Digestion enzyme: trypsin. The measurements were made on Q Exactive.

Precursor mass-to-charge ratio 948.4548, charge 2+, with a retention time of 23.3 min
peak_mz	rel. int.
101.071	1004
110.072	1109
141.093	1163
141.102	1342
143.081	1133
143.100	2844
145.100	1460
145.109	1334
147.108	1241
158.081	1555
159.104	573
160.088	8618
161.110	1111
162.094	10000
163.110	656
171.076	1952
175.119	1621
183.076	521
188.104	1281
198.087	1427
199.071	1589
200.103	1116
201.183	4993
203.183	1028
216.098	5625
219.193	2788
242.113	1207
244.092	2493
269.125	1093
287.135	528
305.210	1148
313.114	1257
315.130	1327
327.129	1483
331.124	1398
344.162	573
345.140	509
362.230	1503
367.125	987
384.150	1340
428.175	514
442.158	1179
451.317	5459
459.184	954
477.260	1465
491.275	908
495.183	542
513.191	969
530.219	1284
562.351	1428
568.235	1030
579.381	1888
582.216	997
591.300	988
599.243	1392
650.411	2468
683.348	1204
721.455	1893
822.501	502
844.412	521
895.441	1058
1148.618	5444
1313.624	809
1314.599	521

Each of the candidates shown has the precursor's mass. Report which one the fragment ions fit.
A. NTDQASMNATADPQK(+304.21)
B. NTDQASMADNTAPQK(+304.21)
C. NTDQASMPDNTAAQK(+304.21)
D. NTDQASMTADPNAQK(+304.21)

Option C.

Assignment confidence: secure, 99%
Ions assigned: y1 at 451.317, y2 at 579.381, y3 at 650.411, y4 at 721.455, y5 at 822.501, y8 at 1148.618, b2 at 216.098, b3 at 331.124, b4 at 459.184, b5 at 530.219, y2-17 at 562.351, b2-18 at 198.087, b2-17 at 199.071, b3-18 at 313.114, b4-17 at 442.158, b5-17 at 513.191, b6-18 at 599.243, a2 at 188.104, int QAS-18 at 269.125, int QAS at 287.135, int DQA at 315.130, int PDN at 327.129, int TDQ at 345.140, int PDNT at 428.175, Q immonium at 101.071, tag ion at 305.210